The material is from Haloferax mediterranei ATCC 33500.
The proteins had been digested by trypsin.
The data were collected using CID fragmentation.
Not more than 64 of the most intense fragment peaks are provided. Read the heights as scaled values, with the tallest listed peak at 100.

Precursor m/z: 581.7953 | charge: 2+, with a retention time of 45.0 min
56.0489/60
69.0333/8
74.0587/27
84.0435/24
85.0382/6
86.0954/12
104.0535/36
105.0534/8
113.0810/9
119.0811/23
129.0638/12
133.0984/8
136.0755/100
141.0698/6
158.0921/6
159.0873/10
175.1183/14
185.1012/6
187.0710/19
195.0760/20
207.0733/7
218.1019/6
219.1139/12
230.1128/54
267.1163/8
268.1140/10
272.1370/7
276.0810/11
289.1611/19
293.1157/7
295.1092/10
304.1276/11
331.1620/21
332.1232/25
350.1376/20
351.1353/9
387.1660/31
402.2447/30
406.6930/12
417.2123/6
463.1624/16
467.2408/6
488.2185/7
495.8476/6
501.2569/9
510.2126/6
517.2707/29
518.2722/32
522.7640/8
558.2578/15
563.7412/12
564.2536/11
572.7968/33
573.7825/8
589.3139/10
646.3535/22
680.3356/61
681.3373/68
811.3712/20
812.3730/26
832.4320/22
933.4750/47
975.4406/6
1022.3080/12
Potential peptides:
#1 TQTWGELATR, probability 90%
Mods: none
Formula: C50H79N15O17
Mass error: -1.5 ppm
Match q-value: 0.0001
Measured neutral mass: 1161.576 Da
Stretches of unproven order: T1-Q2, G5-T9
Explained peaks:
mz,ion
175.1183,y1
646.3535,y6
832.4320,y7
933.4750,y8
467.2408,y8^2+
230.1128,b2
331.1620,b3
158.0921,y1-NH3
522.7640,y9-NH3^2+
74.0587,a1
84.0435,imm. E-H2O
86.0954,imm. L/I
Further peaks fit a co-eluting peptide: EGYMYDLNR (2+), giving b2 187.0710, y2 289.1611, y3 402.2447, y4 517.2707, y5 680.3356, y6 811.3712